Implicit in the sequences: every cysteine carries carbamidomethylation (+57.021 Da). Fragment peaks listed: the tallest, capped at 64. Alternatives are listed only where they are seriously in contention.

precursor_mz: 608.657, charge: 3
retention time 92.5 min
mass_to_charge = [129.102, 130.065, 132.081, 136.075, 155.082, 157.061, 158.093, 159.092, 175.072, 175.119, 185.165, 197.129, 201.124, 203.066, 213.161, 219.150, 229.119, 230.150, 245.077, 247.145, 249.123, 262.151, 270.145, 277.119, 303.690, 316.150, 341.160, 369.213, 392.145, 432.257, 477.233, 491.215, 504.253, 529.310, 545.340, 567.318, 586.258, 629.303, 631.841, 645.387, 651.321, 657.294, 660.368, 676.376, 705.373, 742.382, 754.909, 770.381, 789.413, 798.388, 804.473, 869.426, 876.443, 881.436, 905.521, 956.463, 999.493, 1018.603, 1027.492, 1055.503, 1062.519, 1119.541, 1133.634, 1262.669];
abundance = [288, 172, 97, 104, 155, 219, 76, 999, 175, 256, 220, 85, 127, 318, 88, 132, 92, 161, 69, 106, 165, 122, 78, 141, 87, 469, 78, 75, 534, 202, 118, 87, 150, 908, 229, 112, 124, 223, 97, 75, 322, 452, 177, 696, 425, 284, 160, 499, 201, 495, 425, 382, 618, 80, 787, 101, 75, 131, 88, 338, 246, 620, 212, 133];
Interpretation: SDLVFEDITKFPAVSR (0.99)
Modifications: none
Elemental formula: C83H130N20O26
Bonds covered: 13 of 15
Protein match: Phenylalanine--tRNA ligase beta subunit (pheT, Q8CWX2)
Protein positions: 700-715
Taxon: Streptococcus mutans
Peak labels: y1 at 175.119; y2 at 262.151; y4 at 432.257; y5 at 529.310; y6 at 676.376; y7 at 804.473; y8 at 905.521; y9 at 1018.603; y10 at 1133.634; y10^2 at 567.318; y11 at 1262.669; y11^2 at 631.841; y12^2 at 705.373; y13^2 at 754.909; b2 at 203.066; b3 at 316.150; y1-17 at 158.093; a2 at 175.072; internal FED at 392.145; internal VFED at 491.215
Likely also present: ARDENAIWAFFNQSR (3+), giving y4 at 504.253; b5 at 586.258; y5 at 651.321; b6 at 657.294; b7 at 770.381; y6 at 798.388; y7 at 869.426; b8 at 956.463; b9 at 1027.492; y8 at 1055.503

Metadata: This one is from Streptococcus mutans serotype C. The sample was digested using trypsin. MS/MS acquired on Q Exactive HF.